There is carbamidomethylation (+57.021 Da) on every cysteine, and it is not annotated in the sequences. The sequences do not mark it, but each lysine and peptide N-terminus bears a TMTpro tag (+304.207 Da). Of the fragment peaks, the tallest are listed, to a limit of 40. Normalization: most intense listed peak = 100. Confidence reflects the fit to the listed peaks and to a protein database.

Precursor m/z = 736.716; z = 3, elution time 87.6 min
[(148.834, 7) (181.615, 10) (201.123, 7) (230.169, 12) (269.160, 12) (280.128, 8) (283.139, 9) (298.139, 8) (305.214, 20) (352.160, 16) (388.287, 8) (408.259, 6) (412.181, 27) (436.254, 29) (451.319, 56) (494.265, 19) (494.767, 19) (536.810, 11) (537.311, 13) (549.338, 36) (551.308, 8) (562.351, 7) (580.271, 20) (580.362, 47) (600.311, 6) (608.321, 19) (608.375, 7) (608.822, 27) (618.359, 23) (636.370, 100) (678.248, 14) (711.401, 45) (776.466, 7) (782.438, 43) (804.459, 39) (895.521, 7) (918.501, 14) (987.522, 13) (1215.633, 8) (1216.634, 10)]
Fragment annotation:
y1 +K 451.319
y2 +E 580.362
y3 +M 711.401
y4 +A 782.438
y5 +I 895.521
b1 +M 436.254
b2 +L 549.338
b3 +S 636.370
b5 +PA 804.459
b6 +N 918.501
y2-H2O 562.351
b3-H2O 618.359
b7-H3PO4 987.522
b9-H3PO4 1215.633
a1 408.259
a3 608.375
a5 776.466
LS internal 201.123
PAN internal 283.139
PANS[Phospho]LD internal 678.248
tag ion 305.214
b9-H3PO4 iso1 1216.634
Sequences that fit:
* MLSPANS[Phospho]LDIAMEK (confidence 99%)
Modified residues: phosphorylation on S7 | Chemical formula: C80[13C]14H161N18[15N]4O31PS2 | Matched intensity: 69% | Bond coverage: 10 of 13

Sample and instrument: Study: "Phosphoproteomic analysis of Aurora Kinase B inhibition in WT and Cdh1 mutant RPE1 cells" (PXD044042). The sample was obtained from Homo sapiens. Protease: trypsin. The instrument was Orbitrap Eclipse, and the fragmentation method was HCD.